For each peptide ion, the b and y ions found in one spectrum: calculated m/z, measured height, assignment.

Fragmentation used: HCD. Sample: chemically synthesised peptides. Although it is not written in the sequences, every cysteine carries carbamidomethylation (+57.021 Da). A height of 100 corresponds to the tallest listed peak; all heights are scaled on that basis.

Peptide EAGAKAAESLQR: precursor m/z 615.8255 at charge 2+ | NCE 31
m/z 1030.564 ab 10 ion y10; m/z 973.543 ab 2 ion y9; m/z 902.505 ab 27 ion y8; m/z 774.410 ab 100 ion y7; m/z 728.357 ab 5 ion b8; m/z 703.373 ab 59 ion y6; m/z 632.336 ab 22 ion y5; m/z 599.315 ab 5 ion b7
m/z 551.304 ab 34 ion y11(2+); m/z 528.278 ab 15 ion b6; m/z 515.786 ab 37 ion y10(2+); m/z 503.294 ab 24 ion y4; m/z 487.275 ab 10 ion y9(2+); m/z 457.241 ab 5 ion b5; m/z 451.756 ab 27 ion y8(2+); m/z 416.262 ab 2 ion y3
m/z 329.146 ab 12 ion b4; m/z 303.178 ab 5 ion y2; m/z 258.108 ab 20 ion b3; m/z 201.087 ab 5 ion b2; m/z 175.119 ab 12 ion y1

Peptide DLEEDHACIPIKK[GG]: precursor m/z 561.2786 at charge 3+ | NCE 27
m/z 1083.441 ab 6 ion b9; m/z 970.357 ab 25 ion b8; m/z 943.539 ab 3 ion y7; m/z 872.502 ab 3 ion y6; m/z 783.901 ab 2 ion y12(2+); m/z 727.359 ab 100 ion y11(2+); m/z 712.472 ab 3 ion y5; m/z 711.340 ab 2 ion b12(2+)
m/z 662.838 ab 22 ion y10(2+); m/z 599.388 ab 54 ion y4; m/z 598.316 ab 7 ion y9(2+); m/z 540.803 ab 7 ion y8(2+); m/z 502.335 ab 3 ion y3; m/z 485.682 ab 6 ion b8(2+); m/z 389.251 ab 7 ion y2; m/z 358.161 ab 5 ion b3
m/z 300.197 ab 16 ion y4(2+); m/z 261.156 ab 10 ion y1; m/z 229.118 ab 28 ion b2

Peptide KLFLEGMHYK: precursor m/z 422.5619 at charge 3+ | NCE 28
m/z 1024.492 ab 21 ion y8; m/z 877.424 ab 75 ion y7; m/z 764.340 ab 98 ion y6; m/z 688.403 ab 10 ion b6; m/z 635.297 ab 100 ion y5; m/z 631.381 ab 57 ion b5; m/z 578.276 ab 14 ion y4; m/z 569.292 ab 22 ion y9(2+)
m/z 512.750 ab 32 ion y8(2+); m/z 502.339 ab 33 ion b4; m/z 478.755 ab 5 ion b8(2+); m/z 447.235 ab 51 ion y3; m/z 439.215 ab 13 ion y7(2+); m/z 389.255 ab 30 ion b3; m/z 382.673 ab 3 ion y6(2+); m/z 318.152 ab 27 ion y5(2+)
m/z 310.176 ab 32 ion y2; m/z 289.641 ab 8 ion y4(2+); m/z 242.186 ab 11 ion b2; m/z 224.121 ab 16 ion y3(2+); m/z 147.113 ab 62 ion y1

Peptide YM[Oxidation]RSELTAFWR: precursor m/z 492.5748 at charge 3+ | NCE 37
m/z 1009.510 ab 3 ion y8; m/z 922.478 ab 1 ion y7; m/z 897.413 ab 3 ion b7; m/z 796.366 ab 15 ion b6; m/z 793.436 ab 12 ion y6; m/z 683.282 ab 64 ion b5; m/z 680.352 ab 86 ion y5; m/z 656.827 ab 5 ion y10(2+)
m/z 583.309 ab 9 ion y9(2+); m/z 579.304 ab 100 ion y4; m/z 554.239 ab 7 ion b4; m/z 508.267 ab 81 ion y3; m/z 467.207 ab 7 ion b3; m/z 398.687 ab 1 ion b6(2+); m/z 361.198 ab 47 ion y2; m/z 342.145 ab 13 ion b5(2+)
m/z 311.106 ab 1 ion b2; m/z 277.623 ab 4 ion b4(2+); m/z 254.637 ab 4 ion y3(2+); m/z 234.107 ab 1 ion b3(2+); m/z 175.119 ab 47 ion y1